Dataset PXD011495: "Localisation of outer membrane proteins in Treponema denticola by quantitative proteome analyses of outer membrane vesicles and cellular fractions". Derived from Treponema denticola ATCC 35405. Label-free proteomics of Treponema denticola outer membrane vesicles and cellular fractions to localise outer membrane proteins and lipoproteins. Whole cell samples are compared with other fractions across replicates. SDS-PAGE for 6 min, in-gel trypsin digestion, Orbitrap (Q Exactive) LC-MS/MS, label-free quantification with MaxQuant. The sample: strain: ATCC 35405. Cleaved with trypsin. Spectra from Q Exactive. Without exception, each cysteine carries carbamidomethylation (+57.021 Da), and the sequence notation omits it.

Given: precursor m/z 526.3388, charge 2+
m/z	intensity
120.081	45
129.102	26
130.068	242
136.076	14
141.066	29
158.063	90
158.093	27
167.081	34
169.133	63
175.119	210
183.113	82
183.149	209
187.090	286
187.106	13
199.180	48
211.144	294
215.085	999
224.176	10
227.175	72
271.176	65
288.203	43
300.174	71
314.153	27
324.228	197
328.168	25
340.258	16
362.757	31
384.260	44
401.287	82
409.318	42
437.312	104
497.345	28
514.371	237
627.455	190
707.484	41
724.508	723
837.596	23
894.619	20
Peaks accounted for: b2+ at 215.085 | y6+ at 724.508 | internal-IP at 211.144 | a2+ at 187.090 | a1+ at 130.068 | y4+ at 514.371 | y1+ at 175.119 | internal-IP-CO at 183.149 | internal-IPL at 324.228 | y5+ at 627.455 | internal-IPLI at 437.312 | b1+ at 158.063 | y3+ at 401.287 | internal-LI at 227.175 | a3+ at 300.174 | y2-NH3+ at 271.176 | internal-LI-CO at 199.180 | y3-NH3+ at 384.260 | y2+ at 288.203 | y6-NH3+ at 707.484 | y6++ at 362.757 | y4-NH3+ at 497.345 | y1-NH3+ at 158.093 | b3+ at 328.168 | y7+ at 837.596 | y8+ at 894.619 | internal-LIL at 340.258
Call: (+26)-MGIPLILIR
Probability correct: 90%
Modifications: an acetaldehyde adduct on the N-terminus; Mass error: +0.7 ppm; Explained intensity: 92%; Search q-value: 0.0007; Protein match: Adenine phosphoribosyltransferase (apt, Q73M27); Protein positions: 85-93; Measured neutral mass: 1050.663 Da